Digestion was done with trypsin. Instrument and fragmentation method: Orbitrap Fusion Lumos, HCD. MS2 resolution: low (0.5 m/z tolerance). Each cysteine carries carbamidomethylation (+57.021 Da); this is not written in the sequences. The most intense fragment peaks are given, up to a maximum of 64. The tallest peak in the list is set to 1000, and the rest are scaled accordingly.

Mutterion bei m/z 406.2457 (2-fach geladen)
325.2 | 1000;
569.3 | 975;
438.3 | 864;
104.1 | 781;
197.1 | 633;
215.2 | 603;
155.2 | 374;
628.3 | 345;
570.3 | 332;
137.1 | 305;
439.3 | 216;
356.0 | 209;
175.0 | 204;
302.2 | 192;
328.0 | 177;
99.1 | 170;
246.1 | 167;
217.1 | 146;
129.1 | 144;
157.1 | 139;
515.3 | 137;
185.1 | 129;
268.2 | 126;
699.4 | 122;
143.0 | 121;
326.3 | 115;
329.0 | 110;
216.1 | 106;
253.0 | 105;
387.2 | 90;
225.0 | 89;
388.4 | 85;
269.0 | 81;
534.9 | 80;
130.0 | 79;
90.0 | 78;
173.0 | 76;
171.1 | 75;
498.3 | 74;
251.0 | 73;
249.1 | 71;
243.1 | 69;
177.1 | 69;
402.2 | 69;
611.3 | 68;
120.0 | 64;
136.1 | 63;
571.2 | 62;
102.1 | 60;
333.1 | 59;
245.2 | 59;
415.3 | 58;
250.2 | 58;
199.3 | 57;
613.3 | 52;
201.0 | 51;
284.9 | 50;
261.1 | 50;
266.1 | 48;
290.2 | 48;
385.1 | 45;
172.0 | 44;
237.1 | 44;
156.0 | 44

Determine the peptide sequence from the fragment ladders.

A neutral mass of 810.477 Da follows from the precursor at m/z 406.2457 with charge 2+.

y-ion ladder, read starting at the C-terminus, from H2O plus a proton (19.018):
y(n) 155.2: +136.2 = unidentified residues
y(n) 268.2: +113.0 = L/I
y(n) 325.2: +57.0 = G
y(n) 438.3: +113.1 = L/I
y(n) 569.3: +131.0 = M
Whole peptide (MH+) minus the last y ion: 242.2 = a gap that may be E + L/I, or K/Q + N (this step gives no order)

Sequence with mass gaps: [242.2 Da]MLGL[136.2 Da]. Mass does not tell L from I, so L stands for either.

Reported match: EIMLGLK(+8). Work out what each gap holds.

EI weighs 242.127, for the gap of 242.2.
K(+8) weighs 136.109, for the gap of 136.2.
The whole peptide comes to 810.476 Da, against 810.477 measured.

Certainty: secure, 99%
Assignments: a(1) = 102.1, Imm-M = 104.1, y(1)-H2O = 137.1, y(1) = 155.2, a(2) = 215.2, b(2)-H2O = 225.0, b(2) = 243.1, y(2) = 268.2, y(3) = 325.2, y(4) = 438.3, y(4) isotope = 439.3, y(5) = 569.3, y(5) isotope = 570.3